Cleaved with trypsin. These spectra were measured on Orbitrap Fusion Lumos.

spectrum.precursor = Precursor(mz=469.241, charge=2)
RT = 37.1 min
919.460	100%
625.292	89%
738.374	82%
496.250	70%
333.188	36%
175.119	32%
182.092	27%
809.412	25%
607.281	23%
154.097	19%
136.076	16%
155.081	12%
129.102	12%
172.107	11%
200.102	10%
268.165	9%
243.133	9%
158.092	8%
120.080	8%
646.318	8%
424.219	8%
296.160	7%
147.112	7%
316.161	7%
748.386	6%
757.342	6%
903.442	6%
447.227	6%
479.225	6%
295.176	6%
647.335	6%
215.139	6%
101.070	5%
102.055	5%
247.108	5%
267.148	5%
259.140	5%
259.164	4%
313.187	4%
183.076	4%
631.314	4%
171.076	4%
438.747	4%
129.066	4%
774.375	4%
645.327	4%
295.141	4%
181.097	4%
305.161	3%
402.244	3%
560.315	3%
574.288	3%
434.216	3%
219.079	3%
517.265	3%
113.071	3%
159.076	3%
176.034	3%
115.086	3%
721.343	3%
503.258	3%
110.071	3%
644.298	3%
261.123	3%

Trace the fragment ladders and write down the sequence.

Precursor m/z 469.241 at 2+ works out to 936.467 Da neutral mass.

y series, C-terminal residue first, counted from water plus a proton (19.018):
y1 175.119: +156.101 = R
y3 333.188: +158.069 = a gap that fits A + S, or G + T (order open)
y4 496.250: +163.062 = Y
y5 625.292: +129.042 = E
y6 738.374: +113.082 = L/I
y7 809.412: +71.038 = A
How far from the last y ion to MH+? 128.06 = Q

Start at 1.007 (a proton) and follow the b series from the N-terminus:
b2 200.102: +199.095 = a gap that fits A + Q (order open)
b3 313.187: +113.085 = L/I

So far the sequence reads QALEY[158.069]R, with masses in place of the unread parts. Mass does not tell L from I, so L stands for either.

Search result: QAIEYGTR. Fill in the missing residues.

Gap 158.069 -> GT (158.069)
Whole peptide: calculated 936.466 Da, measured 936.467.

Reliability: 0.99
Fragment assignments:
m/z 101.070: a1
m/z 102.055: immonium E
m/z 136.076: immonium Y
m/z 158.092: y1-NH3
m/z 159.076: int. GT
m/z 172.107: a2
m/z 175.119: y1
m/z 182.092: b2-H2O
m/z 183.076: b2-NH3
m/z 200.102: b2
m/z 215.139: int. IE-CO
m/z 243.133: int. IE
m/z 259.140: y2-NH3
m/z 295.176: b3-H2O
m/z 296.160: b3-NH3
m/z 313.187: b3
m/z 316.161: y3-NH3
m/z 333.188: y3
m/z 424.219: b4-H2O
m/z 479.225: y4-NH3
m/z 496.250: y4
m/z 607.281: y5-H2O
m/z 625.292: y5
m/z 644.298: b6-H2O
m/z 721.343: y6-NH3
m/z 738.374: y6
m/z 809.412: y7